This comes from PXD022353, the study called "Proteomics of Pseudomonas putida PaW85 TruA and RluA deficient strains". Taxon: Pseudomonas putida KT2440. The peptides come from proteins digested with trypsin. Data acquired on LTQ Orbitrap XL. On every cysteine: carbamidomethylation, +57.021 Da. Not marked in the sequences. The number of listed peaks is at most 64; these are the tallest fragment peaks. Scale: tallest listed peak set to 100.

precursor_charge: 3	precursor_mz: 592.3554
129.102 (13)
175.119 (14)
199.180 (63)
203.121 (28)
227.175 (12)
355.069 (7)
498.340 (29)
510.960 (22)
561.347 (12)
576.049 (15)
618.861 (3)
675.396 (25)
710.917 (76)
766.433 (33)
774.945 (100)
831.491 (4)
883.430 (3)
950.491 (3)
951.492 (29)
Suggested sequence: LLQALDRGPEALPLLR
Estimated probability: 0.99
Alternatives: none found
Modifications: none | Precursor error: -1.2 ppm | Share of listed intensity explained: 76% | Bonds covered: 8 of 15 | Species: Pseudomonas putida | Neutral mass: 1774.044 Da
Identified fragments: 175.119 y1, 199.180 a2, 227.175 b2, 498.340 y4, 561.347 y10²⁺, 618.861 y11²⁺, 675.396 y12²⁺, 710.917 y13²⁺, 766.433 y14-NH3²⁺, 774.945 y14²⁺, 831.491 y15²⁺